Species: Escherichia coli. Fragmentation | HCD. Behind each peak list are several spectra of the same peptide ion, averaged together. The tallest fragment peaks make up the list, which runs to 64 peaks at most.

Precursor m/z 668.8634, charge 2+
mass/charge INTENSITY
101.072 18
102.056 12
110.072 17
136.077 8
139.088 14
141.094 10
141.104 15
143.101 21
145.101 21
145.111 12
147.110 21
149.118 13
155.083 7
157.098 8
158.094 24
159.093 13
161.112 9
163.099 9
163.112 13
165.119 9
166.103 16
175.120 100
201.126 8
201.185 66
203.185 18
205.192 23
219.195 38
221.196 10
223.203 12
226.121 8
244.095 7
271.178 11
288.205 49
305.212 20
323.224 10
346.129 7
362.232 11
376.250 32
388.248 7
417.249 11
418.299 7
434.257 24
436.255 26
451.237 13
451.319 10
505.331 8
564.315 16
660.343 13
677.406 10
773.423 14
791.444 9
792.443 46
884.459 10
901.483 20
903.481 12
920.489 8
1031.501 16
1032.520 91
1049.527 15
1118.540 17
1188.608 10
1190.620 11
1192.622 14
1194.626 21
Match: [iTRAQ8plex]-MQLNEELR
Probability correct: 99%
Not ruled out: n/a
Modified residues: an iTRAQ 8-plex tag on the N-terminus
Formula: C49[13C]7H97N16[15N]O18S
Theoretical neutral mass: 1335.7123 Da
Share of listed intensity explained: 41%
Backbone bonds with an ion: 7 of 7
Residues whose order the peaks leave open: none
Ions assigned: 175.120 (y1); 1032.520 (b6-NH3); 288.205 (y2); 436.255 (b1); 158.094 (y1-NH3); 901.483 (y7); 305.212 (intact tag); 101.072 (Q immonium); 564.315 (b2); 1049.527 (b6); 773.423 (y6); 451.237 (y7(2+)); 660.343 (y5); 102.056 (E immonium); 271.178 (y2-NH3); 417.249 (y3); 884.459 (y7-NH3); 677.406 (b3); 791.444 (b4); 920.489 (b5)